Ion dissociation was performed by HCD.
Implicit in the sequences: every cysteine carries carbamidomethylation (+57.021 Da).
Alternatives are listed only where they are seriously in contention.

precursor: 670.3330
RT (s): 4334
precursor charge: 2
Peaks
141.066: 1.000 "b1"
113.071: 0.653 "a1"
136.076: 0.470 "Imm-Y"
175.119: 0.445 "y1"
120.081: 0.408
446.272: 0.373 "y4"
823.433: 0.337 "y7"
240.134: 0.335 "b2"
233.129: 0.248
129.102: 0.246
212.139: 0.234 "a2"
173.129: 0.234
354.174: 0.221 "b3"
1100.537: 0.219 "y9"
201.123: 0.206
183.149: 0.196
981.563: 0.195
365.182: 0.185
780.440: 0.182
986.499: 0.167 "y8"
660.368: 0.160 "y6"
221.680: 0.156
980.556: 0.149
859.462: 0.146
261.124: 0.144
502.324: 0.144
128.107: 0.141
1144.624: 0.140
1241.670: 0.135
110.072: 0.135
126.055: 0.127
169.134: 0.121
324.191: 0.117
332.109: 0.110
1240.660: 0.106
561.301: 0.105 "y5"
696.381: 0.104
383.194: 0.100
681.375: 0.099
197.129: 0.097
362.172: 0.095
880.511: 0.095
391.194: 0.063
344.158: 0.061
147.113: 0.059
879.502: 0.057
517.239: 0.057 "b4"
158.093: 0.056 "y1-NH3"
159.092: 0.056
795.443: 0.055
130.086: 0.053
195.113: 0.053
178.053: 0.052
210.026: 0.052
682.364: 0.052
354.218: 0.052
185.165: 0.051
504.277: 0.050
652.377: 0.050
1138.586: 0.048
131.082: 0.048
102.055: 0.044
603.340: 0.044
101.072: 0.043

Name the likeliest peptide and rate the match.
- [Carbamyl]-PVNYYVDTAVR, 99%

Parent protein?
Small ribosomal subunit protein uS3 (RPS3, P23396), residues 163 to 173.

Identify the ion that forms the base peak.
You are looking at b1 at m/z 141.066, which corresponds to the first residue (P), charge 1+.

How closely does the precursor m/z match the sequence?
-4.0 ppm, based on a calculated m/z of 670.3357.